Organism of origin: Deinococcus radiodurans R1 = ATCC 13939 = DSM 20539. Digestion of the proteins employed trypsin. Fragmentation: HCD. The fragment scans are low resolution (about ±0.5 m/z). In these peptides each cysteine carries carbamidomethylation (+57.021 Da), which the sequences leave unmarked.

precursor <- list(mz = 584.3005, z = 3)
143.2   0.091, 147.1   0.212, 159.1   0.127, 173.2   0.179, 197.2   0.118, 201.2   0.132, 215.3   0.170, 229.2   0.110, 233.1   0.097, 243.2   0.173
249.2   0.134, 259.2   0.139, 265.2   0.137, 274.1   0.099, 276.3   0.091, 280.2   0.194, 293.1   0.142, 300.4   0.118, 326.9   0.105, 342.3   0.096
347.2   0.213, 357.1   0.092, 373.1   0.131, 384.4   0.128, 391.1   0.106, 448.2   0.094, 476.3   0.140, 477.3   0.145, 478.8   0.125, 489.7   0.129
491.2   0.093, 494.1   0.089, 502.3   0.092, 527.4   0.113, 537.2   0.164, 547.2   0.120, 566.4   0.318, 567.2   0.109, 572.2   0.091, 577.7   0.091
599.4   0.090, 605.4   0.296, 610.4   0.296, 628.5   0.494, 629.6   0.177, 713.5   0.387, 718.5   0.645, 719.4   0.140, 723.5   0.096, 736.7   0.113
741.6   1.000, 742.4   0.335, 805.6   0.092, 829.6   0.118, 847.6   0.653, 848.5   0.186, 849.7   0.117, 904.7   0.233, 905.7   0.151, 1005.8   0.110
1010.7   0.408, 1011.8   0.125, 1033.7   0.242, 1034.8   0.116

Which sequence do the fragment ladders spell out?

Converting the precursor at m/z 584.3005 (3+) to neutral mass gives 1749.880 Da.

y ladder, starting at 19.018 for water plus a proton, read from the C-terminus:
y1 147.1: +128.1 = K/Q
y2 276.3: +129.2 = E
y3 347.2: +70.9 = A
y4 476.3: +129.1 = E
y5 605.4: +129.1 = E
y6 718.5: +113.1 = L/I
y7 847.6: +129.1 = E
y8 1010.7: +163.1 = Y
What remains between the final y ion and the whole peptide (MH+)? 740.2 = residues not identified by this step

b series (read from the N-terminus; start 1.007, a proton):
b? 527.4: +526.4 = residues not identified by this step
b? 628.5: +101.1 = T
b? 741.6: +113.1 = L/I
b? 904.7: +163.1 = Y
b? 1033.7: +129.0 = E

What the steps support is (526.4 Da)TLYELEEAE(K/Q); they leave the rest open. L stands for leucine or isoleucine, which have the same mass.

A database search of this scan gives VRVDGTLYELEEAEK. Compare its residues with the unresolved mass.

VRVDG accounts for the 526.4 gap (calc. 526.286).
Peptide mass: 1749.878 Da (calculated).

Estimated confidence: 99%
Peak identities: 147.1: y(1); 276.3: y(2); 347.2: y(3); 476.3: y(4); 527.4: b(5); 605.4: y(5); 610.4: b(6)-18; 628.5: b(6); 629.6: b(6) isotope; 718.5: y(6); 719.4: y(6) isotope; 741.6: b(7); 742.4: b(7) isotope; 847.6: y(7); 848.5: y(7) isotope; 904.7: b(8); 905.7: b(8) isotope; 1010.7: y(8); 1011.8: y(8) isotope; 1033.7: b(9); 1034.8: b(9) isotope